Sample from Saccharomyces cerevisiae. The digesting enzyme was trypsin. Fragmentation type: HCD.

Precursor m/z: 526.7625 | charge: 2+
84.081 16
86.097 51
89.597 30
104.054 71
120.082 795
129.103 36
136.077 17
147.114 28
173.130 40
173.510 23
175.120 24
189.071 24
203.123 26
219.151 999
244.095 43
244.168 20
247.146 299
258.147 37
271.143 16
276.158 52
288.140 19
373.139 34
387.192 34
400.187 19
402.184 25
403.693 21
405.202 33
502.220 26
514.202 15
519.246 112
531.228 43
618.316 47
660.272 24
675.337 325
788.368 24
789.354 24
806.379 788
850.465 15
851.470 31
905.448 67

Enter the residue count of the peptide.
The peptide is 9 residues long.

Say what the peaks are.
immonium K-NH3 at 84.081; immonium M at 104.054; immonium F at 120.082; y1-H2O+ at 129.103; y1+ at 147.114; internal-MG at 189.071; a2+ at 219.151; internal-NE at 244.095; b2+ at 247.146; y2-H2O+ at 258.147; internal-GVN at 271.143; y2+ at 276.158; internal-VMG at 288.140; internal-NEE at 373.139; y3-H2O+ at 387.192; internal-GVNE at 400.187; internal-MGVN at 402.184; y7++ at 403.693; y3+ at 405.202; y4-NH3+ at 502.220; y4+ at 519.246; y5+ at 618.316; y6+ at 675.337; y7-H2O+ at 788.368; y7-NH3+ at 789.354; y7+ at 806.379; y8+ at 905.448

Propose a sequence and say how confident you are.
FVMGVNEEK, 99%

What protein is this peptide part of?
Glyceraldehyde-3-phosphate dehydrogenase 2 (TDH2, P00358), residues 129 to 137 (other genes whose proteins hold it: 1).

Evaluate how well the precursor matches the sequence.
Calculated m/z 526.7577 implies an error of +9.1 ppm.

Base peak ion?
m/z 219.151 is labelled a2+, which refers to the first 2 residues (FV), charge 1+, minus CO.

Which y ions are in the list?
y1, y2, y3, y4, y5, y6, y7 and y8.